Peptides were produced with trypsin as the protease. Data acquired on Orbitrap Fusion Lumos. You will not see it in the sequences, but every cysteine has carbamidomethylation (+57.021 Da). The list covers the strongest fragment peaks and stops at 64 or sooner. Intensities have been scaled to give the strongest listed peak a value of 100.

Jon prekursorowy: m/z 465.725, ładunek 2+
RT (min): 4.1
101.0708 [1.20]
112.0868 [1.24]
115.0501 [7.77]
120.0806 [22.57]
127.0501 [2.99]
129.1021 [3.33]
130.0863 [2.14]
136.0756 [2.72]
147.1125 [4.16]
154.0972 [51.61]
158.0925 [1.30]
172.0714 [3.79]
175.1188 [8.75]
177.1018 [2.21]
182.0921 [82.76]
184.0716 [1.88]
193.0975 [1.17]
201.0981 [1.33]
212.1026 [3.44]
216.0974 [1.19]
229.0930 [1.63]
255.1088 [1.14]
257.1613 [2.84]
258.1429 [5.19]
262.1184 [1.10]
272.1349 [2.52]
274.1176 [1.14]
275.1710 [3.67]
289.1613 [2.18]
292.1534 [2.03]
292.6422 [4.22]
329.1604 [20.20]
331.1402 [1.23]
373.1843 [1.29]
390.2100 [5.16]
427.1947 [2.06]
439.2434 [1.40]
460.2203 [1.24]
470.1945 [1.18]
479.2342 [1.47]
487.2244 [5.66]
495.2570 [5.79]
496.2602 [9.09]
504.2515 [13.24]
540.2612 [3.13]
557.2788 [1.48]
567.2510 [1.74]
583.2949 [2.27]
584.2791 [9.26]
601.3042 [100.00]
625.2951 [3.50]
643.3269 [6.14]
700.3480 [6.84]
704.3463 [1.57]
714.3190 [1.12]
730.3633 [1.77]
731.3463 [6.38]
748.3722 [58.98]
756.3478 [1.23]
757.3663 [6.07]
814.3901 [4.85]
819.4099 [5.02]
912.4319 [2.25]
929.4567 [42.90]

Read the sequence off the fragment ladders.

Precursor m/z 465.725 at 2+ works out to 929.435 Da neutral mass.

y series, reading in from the C-terminus, initial value water plus a proton (19.018):
y1 175.1188: +156.1010 = R
y2 289.1613: +114.0425 = N
y3 390.2100: +101.0487 = T
y4 504.2515: +114.0415 = N
y5 601.3042: +97.0527 = P
y6 748.3722: +147.0680 = F
y7 819.4099: +71.0377 = A
From the end of the y ladder to the whole peptide (MH+): 111.03 = an unread stretch

What the steps support is {111.03}AFPNTNR; they leave the rest open.

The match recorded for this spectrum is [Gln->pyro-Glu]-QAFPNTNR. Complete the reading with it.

- [Gln->pyro-Glu]-Q: calculated 111.032, observed 111.03
The whole peptide comes to 929.436 Da, against 929.435 measured.

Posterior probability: 99%
Peak identities:
  175.1188 y1
  289.1613 y2
  390.2100 y3
  504.2515 y4
  601.3042 y5
  748.3722 y6
  819.4099 y7
  427.1947 b4
  158.0925 y1-NH3
  272.1349 y2-NH3
  373.1843 y3-NH3
  487.2244 y4-NH3
  583.2949 y5-H2O
  584.2791 y5-NH3
  292.1534 y5-H2O^2
  292.6422 y5-NH3^2
  730.3633 y6-H2O
  731.3463 y6-NH3
  212.1026 internal PN
  216.0974 internal NT
  460.2203 internal FPNT
  101.0708 imm. Q
  112.0868 imm. R-NH3
  120.0806 imm. F